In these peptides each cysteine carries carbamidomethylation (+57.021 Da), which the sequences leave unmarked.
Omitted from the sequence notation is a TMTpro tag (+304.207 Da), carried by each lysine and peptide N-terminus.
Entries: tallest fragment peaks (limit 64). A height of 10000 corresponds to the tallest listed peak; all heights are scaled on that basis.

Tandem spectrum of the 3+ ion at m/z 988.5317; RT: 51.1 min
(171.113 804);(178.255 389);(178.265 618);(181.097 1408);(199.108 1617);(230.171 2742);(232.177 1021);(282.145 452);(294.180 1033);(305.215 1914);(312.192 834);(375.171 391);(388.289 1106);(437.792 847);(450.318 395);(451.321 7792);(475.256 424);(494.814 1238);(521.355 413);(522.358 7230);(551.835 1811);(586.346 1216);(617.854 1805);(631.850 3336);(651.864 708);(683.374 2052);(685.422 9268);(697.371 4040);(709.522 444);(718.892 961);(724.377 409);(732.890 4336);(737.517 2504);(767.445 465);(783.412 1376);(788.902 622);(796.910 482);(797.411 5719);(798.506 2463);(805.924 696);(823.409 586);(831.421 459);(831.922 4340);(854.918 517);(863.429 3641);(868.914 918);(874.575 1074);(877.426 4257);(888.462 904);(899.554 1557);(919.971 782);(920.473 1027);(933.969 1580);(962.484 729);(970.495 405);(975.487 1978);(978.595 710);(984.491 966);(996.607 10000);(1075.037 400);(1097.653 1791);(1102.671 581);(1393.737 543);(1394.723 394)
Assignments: {"451.321": "y1", "522.358": "y2", "685.422": "y3", "798.506": "y4", "899.554": "y5", "996.607": "y6", "1097.653": "y7", "737.517": "b1", "874.575": "b2", "437.792": "b2^2", "494.814": "b3^2", "1102.671": "b4", "551.835": "b4^2", "631.850": "b5^2", "1393.737": "b6", "697.371": "b6^2", "732.890": "b7^2", "797.411": "b8^2", "877.426": "b9^2", "933.969": "b10^2", "984.491": "b11^2", "978.595": "y6-H2O", "724.377": "b7-NH3^2", "788.902": "b8-NH3^2", "868.914": "b9-NH3^2", "975.487": "b11-H2O^2", "1075.037": "b13-NH3^2", "709.522": "a1", "171.113": "int TP-CO", "181.097": "int TP-H2O", "199.108": "int TP", "294.180": "int LTP-H2O", "312.192": "int LTP", "375.171": "int CLT", "475.256": "int PTIY", "305.215": "cleaved tag"}
Potential peptides:
1) KHNNCMAECLTPTIYAK | 99%
Calculated mass: 2962.5649 Da | Error: +2.8 ppm | Neutral mass: 2962.573 Da

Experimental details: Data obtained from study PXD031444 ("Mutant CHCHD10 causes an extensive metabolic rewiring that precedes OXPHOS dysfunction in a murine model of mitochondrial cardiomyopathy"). The analysed material came from Mus musculus. Conditions of this sample: material: heart. Proteins were proteolysed with trypsin. The measurements used Orbitrap Fusion Lumos as the mass spectrometer and HCD for fragmentation.